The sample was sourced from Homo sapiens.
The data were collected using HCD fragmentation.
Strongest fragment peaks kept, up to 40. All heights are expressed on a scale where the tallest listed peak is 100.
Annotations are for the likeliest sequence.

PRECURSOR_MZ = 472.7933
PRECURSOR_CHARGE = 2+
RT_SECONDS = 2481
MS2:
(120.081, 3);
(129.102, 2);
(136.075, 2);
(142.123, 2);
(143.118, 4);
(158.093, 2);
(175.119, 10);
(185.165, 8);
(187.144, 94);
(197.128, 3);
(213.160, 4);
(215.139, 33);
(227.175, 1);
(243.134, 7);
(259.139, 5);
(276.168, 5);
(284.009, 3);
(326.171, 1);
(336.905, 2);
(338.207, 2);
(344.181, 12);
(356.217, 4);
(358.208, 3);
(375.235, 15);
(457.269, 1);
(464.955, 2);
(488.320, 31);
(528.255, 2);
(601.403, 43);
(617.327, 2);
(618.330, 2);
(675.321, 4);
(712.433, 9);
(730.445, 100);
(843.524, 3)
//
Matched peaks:
| m/z | ion |
|---|---|
| 175.119 | y1 |
| 276.168 | y2 |
| 375.235 | y3 |
| 488.320 | y4 |
| 601.403 | y5 |
| 730.445 | y6 |
| 843.524 | y7 |
| 215.139 | b2 |
| 344.181 | b3 |
| 457.269 | b4 |
| 158.093 | y1-NH3 |
| 259.139 | y2-NH3 |
| 358.208 | y3-NH3 |
| 712.433 | y6-H2O |
| 197.128 | b2-H2O |
| 326.171 | b3-H2O |
| 187.144 | a2 |
| 185.165 | IV-CO internal |
| 213.160 | IV internal |
| 227.175 | II internal |
| 243.134 | LE internal |
| 338.207 | LEI-H2O internal |
| 356.217 | LEI internal |
Proposed peptide: TLEIIVTR, probability 99%
Elemental formula: C42H77N11O13 | Calculated mass: 943.5702 Da | Precursor error: +1.9 ppm | Protein's organism: Homo sapiens | Precursor neutral mass: 943.572 Da | Stretches of unproven order: none